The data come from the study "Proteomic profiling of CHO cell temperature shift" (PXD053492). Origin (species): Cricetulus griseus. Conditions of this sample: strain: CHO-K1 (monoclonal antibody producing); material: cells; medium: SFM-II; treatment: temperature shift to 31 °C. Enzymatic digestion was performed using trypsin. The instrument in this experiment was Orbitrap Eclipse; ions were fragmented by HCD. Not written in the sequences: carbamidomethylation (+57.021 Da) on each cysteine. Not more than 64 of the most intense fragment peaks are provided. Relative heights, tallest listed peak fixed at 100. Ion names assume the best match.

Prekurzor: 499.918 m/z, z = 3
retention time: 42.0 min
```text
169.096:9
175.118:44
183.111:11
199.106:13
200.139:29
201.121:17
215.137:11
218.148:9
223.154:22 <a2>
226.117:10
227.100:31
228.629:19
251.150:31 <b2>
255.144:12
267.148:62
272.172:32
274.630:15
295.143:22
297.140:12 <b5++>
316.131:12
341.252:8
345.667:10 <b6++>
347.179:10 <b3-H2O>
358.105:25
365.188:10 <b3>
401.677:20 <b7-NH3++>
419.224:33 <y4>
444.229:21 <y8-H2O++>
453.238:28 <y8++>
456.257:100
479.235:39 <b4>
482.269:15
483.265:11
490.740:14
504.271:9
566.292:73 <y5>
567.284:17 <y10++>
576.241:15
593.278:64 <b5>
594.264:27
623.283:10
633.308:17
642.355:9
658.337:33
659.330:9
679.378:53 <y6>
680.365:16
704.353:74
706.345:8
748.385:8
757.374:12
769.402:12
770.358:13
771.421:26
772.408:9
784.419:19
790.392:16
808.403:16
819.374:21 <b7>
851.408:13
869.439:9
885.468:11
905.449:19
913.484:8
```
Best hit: HINNNPEIFGSQK
Probability: 0.99
Close rivals: none in contention
Mods: none
Elemental formula: C65H100N20O21
Calculated monoisotopic mass: 1496.7372 Da
Backbone bonds with an ion: 8 of 12
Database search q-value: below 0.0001
Observed mass: 1496.732 Da